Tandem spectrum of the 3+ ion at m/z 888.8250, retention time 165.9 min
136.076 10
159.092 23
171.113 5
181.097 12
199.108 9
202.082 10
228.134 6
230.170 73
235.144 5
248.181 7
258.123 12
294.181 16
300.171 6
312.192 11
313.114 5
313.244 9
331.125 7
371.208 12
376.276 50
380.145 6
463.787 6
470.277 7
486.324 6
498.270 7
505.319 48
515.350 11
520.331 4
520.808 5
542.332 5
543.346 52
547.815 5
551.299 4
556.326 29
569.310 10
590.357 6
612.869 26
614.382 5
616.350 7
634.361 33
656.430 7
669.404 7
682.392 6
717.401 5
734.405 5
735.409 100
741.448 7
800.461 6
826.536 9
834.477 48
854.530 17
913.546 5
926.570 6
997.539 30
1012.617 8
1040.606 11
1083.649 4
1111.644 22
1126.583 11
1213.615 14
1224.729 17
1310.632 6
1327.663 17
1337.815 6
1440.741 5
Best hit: GQK(+229.16)PTLWALLNSEYVTEEK(+229.16), 99%
Precursor error: -1.7 ppm | Share of listed intensity explained: 89% | Cleavages seen: 15 of 18 | Order not fixed by the main ion series: G1-K3, P4-T5
Ions assigned:
136.076 imm Y
159.092 imm W
171.113 int. PT-CO
181.097 int. PT-H2O
199.108 int. PT
202.082 int. NS
228.134 int. LN
230.170 whole tag
258.123 int. WA
300.171 int. LW
312.192 b4-NH3²⁺
313.114 int. NSE-H2O
331.125 int. NSE
371.208 int. LWA
376.276 y1
380.145 int. SEY
486.324 int. QK(+229.16)
498.270 int. PTLW
505.319 y2
515.350 a3
520.808 b7²⁺
543.346 b3
547.815 b8-NH3²⁺
556.326 b8²⁺
569.310 int. PTLWA
612.869 b9²⁺
616.350 y3-H2O
634.361 y3
669.404 b10²⁺
682.392 int. PTLWAL
717.401 y4-H2O
735.409 y4
741.448 b5
826.536 a6
834.477 y5
854.530 b6
997.539 y6
1012.617 a7
1040.606 b7
1083.649 a8
1111.644 b8
1126.583 y7
1213.615 y8
1224.729 b9
1310.632 y9-NH3
1327.663 y9
1337.815 b10
1440.741 y10

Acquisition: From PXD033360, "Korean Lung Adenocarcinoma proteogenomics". Organism of origin: Homo sapiens. Sample details: material: lung tissue; clinical group: never-smoker lung adenocarcinoma without EGFR or ALK alteration; extract: tryptic peptides, high-pH reversed-phase fraction, global proteome; fraction: 10. Protein digestion was performed with trypsin. Acquisition: HCD on Q Exactive.